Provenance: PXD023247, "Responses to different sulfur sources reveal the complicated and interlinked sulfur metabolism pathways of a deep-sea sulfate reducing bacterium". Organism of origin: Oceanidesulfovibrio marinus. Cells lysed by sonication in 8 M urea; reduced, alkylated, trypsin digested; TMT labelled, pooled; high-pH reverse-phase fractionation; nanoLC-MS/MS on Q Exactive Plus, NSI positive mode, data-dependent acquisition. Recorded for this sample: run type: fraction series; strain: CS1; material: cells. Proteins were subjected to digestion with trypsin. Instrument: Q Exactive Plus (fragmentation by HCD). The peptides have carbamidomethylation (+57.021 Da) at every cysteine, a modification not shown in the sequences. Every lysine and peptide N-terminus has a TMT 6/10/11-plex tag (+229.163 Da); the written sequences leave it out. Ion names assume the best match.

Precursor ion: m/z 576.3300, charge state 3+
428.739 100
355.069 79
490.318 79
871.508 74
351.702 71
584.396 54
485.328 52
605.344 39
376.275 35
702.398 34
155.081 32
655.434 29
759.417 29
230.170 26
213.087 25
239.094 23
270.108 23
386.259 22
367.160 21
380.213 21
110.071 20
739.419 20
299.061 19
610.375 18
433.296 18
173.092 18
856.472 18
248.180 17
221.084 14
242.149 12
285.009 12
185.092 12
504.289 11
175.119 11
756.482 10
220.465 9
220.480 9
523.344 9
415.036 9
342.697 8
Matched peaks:
376.28: y1
433.30: y2
490.32: y3
605.34: y4
702.40: y5
351.70: y5 2+
759.42: y6
380.21: y6 2+
856.47: y7
428.74: y7 2+
386.26: b2
485.33: b3
584.40: b4
655.43: b5
756.48: b6
871.51: b7
342.70: y5-H2O 2+
155.08: internal PG
173.09: internal AT
185.09: internal DP-CO
213.09: internal DP
270.11: internal DPG
367.16: internal DPGP
230.17: whole tag
Peptide call: GVVVATDPGPDGGK
Probability: 99%
Mods: only the fixed ones; Calculated mass: 1725.9667 Da; Explained intensity: 74%; Bonds covered: 12 of 13; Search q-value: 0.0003; Precursor neutral mass: 1725.968 Da; Order taken from the database: G1-V2